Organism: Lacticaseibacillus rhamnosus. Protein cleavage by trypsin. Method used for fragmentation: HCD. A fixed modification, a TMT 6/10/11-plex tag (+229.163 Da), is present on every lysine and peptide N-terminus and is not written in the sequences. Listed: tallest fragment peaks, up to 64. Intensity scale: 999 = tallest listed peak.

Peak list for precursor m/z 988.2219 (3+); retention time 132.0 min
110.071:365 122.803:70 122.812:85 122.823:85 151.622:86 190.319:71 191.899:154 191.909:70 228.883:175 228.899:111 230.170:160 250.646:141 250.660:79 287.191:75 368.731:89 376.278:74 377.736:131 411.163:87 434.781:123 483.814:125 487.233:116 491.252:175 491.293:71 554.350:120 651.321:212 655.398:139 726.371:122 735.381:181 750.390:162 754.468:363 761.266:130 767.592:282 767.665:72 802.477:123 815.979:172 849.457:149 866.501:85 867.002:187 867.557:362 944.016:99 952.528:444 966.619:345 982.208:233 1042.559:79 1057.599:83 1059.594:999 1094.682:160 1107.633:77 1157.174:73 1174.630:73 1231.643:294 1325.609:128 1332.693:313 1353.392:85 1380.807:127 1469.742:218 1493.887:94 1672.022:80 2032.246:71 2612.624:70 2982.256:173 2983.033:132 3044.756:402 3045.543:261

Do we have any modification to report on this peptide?
No, none to report.

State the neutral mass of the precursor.
Multiplying (m/z − 1.00728) by 3 gives a neutral mass of 2961.644 Da.

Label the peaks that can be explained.
651.321 (y6), 750.390 (y7 +V), 849.457 (y8 +V), 1059.594 (y10 +PI), 1174.630 (y11 +D), 1231.643 (y12 +G), 1332.693 (y13 +T), 1469.742 (y14 +H), 735.381 (y14(2+)), 287.191 (b1 +G), 554.350 (b4 +PVA), 655.398 (b5 +T), 754.468 (b6 +V), 867.557 (b7 +L), 966.619 (b8 +V), 1094.682 (b9 +Q), 1380.807 (b12 +QGT), 1493.887 (b13 +L), 815.979 (b14(2+) +H), 866.501 (b15(2+) +T), 952.528 (b17(2+) +GD), 1057.599 (b19(2+) +PI), 726.371 (y14-H2O(2+)), 944.016 (b17-NH3(2+)), 982.208 (precursor-H2O(3+)), 411.163 (HTGD internal), 110.071 (imm H), 230.170 (whole tag)

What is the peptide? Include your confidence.
GPVATVLVQQGTLHTGDPIVVGNTFGR
Assignment confidence: confident

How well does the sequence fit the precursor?
The calculated value is m/z 988.2152, and the resulting error is +6.7 ppm.

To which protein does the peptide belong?
Translation initiation factor IF-2 (infB, A0AAP7FWB1), residues 623 to 649.

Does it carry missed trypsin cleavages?
The peptide contains none.